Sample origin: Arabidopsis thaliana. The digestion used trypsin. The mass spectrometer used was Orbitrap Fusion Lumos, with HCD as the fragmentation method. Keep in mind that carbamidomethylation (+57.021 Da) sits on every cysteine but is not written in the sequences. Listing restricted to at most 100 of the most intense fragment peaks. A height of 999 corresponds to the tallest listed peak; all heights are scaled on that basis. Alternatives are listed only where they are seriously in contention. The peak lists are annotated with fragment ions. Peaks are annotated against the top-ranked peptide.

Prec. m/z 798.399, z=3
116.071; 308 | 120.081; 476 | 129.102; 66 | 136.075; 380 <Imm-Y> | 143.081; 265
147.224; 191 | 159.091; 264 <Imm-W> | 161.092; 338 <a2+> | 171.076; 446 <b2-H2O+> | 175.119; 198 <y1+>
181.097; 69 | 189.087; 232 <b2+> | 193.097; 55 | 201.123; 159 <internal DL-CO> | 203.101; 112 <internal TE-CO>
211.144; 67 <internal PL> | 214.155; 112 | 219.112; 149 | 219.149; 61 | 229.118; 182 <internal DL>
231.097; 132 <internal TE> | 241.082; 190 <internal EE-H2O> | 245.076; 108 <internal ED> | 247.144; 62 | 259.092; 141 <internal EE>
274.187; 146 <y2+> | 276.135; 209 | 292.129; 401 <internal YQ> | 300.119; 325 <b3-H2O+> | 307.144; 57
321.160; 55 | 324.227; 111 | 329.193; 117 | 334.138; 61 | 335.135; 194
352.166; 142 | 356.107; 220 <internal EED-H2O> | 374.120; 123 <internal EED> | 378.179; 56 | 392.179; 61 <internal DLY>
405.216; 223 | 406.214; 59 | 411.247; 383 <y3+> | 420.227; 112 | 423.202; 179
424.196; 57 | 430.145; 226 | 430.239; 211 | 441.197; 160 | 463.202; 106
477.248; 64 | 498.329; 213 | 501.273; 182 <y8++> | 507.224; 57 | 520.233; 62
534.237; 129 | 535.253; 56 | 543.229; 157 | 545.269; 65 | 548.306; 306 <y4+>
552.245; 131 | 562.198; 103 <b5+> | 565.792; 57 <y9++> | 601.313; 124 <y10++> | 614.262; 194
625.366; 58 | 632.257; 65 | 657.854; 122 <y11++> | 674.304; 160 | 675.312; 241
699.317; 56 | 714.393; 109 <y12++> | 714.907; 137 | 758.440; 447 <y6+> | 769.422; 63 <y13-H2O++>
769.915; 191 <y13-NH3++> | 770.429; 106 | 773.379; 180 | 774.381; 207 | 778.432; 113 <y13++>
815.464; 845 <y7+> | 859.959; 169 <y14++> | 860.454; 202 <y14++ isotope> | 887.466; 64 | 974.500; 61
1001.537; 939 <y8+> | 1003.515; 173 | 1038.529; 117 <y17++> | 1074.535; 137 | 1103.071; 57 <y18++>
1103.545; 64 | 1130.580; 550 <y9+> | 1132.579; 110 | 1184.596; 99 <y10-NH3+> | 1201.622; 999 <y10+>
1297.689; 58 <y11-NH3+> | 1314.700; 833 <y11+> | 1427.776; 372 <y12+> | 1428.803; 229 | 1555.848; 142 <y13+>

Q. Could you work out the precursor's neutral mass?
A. 2392.175 Da [(m/z − 1.00728) × 3].

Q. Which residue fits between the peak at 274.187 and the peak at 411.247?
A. Gap 137.060: histidine (H), residue mass 137.059.

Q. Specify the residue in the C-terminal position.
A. Arginine [R].

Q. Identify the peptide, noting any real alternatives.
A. {"STEEDLYQILAEWGPLHHVR": 0.99}